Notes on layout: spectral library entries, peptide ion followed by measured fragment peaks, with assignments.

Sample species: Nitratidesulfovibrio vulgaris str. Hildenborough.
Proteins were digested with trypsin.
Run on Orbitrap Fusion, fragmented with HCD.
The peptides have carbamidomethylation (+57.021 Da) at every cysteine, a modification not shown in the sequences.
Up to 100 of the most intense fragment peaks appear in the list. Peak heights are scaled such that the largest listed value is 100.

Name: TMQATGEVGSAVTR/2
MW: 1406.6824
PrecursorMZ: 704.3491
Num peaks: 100
101.071 36 Q immonium
104.616 4
104.663 4
104.667 4
104.682 4
104.686 4
104.710 4
104.715 7
104.745 6
104.761 4
104.777 5
104.794 4
104.803 4
110.261 6
110.266 5
110.278 5
110.282 4
110.307 4
110.347 5
110.362 5
110.382 5
112.432 4
116.276 4
116.285 5
116.298 5
116.303 6
116.316 6
116.321 6
116.330 6
116.336 6
116.390 4
116.444 5
122.826 5
122.850 5
122.870 5
122.875 5
122.892 6
122.898 6
122.952 6
137.749 5
137.783 7
137.838 6
137.846 6
146.316 7
155.610 6
155.669 6
157.097 23
159.092 6
165.691 8
165.736 5
173.473 38
173.483 100
175.120 7 y1+
177.056 8
178.054 23
185.734 6
189.331 9
189.490 6
200.104 7
201.979 6
203.087 7
203.260 6
205.101 39 a2+
218.594 6
233.096 7 b2+
249.092 7
254.008 6
254.332 6
254.979 7
260.108 7
276.632 6
276.665 5
301.239 7
301.400 6
329.271 8
330.168 9
360.989 8
361.373 8
390.964 6
406.035 6
413.176 6
462.236 8
491.519 6
491.682 6
551.257 6
579.303 11 y12-H2O++
579.801 23 y12-NH3++
589.358 8
590.328 46 y6+
622.882 8
687.366 9
689.399 31 y7+
812.719 6
818.444 13 y8+
875.462 90 y9+
976.512 73 y10+
1022.512 7
1047.545 70 y11+
1175.595 8 y12+
1176.611 10
Chance of being right: 0.99

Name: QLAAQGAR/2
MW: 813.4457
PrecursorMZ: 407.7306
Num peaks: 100
100.123 3
101.071 29 a1+
102.055 3
112.087 3 R-NH3 immonium
115.087 13
117.087 3
120.081 4
123.612 3
129.066 13
129.103 10
130.087 10
130.776 3
130.848 3
136.040 5
136.076 17
138.581 3
138.606 3
138.659 3
138.672 3
141.066 4
143.082 14
147.113 11
154.050 17
156.443 3
156.473 3
158.093 11 y1-NH3+
166.699 3
166.810 3
167.034 3
169.134 8
171.077 10
171.114 7
173.474 12
173.484 12
175.120 32 y1+
177.997 3
185.056 12
185.093 3
185.129 3
190.393 3
190.483 3
196.145 52
197.129 38
198.124 3
200.038 4
203.067 3
204.331 3
213.088 5
214.156 20 a2+
218.151 3
224.140 19 b2-H2O+
225.124 3 b2-NH3+
226.120 22
235.075 9
242.151 4 b2+
251.641 4 y5++
259.140 3
268.166 10
271.142 3 int(AAQ)
274.189 3
277.136 3
283.110 3
286.152 4 y3-NH3+
292.693 3
295.178 4 b3-H2O+
296.161 13 b3-NH3+
302.811 3
303.178 29 y3+
305.646 4
313.186 3 b3+
318.654 3
323.646 4
327.660 4
330.179 3
330.964 3
339.203 9
341.165 10
343.199 12
347.200 3
357.694 30
373.257 9
388.257 3
398.726 16 prec-H2O++
410.241 3
414.211 15 y4-NH3+
418.242 13
431.238 31 y4+
460.279 13
492.246 3
502.269 41
503.279 8
505.261 3
571.310 4
573.313 100 y6+
581.306 38
617.329 72
685.391 8
686.396 16 y7+
710.706 3
714.384 9
Chance of being right: 0.99